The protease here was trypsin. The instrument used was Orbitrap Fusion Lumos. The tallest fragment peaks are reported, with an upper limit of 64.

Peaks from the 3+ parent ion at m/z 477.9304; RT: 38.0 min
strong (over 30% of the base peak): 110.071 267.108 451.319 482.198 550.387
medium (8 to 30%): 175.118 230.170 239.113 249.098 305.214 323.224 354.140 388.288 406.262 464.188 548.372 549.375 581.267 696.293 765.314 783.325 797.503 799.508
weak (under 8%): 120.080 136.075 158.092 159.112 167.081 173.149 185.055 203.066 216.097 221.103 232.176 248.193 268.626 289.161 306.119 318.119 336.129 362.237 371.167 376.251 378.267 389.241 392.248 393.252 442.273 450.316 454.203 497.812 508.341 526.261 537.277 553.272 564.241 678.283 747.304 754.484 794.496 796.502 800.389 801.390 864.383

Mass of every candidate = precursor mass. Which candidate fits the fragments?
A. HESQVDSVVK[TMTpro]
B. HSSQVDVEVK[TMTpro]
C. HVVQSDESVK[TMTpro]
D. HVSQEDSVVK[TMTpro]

Option A. Count the b and y ions that match: 8 for A, 2 for B, 2 for C and 5 for D.

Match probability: 0.99
Identified fragments: 451.319 -> y1, 550.387 -> y2, 267.108 -> b2, 482.198 -> b4, 110.071 -> imm(H), 305.214 -> intact tag, 765.314 -> b7-H2O, 696.293 -> b6, 581.267 -> b5, 783.325 -> b7, 464.188 -> b4-H2O, 239.113 -> a2, 249.098 -> b2-H2O, 354.140 -> b3, 553.272 -> a5, 336.129 -> b3-H2O, 216.097 -> internal SQ, 454.203 -> a4, 678.283 -> b6-H2O, 564.241 -> b5-NH3, 864.383 -> b8-H2O, 203.066 -> internal DS, 185.055 -> internal DS-H2O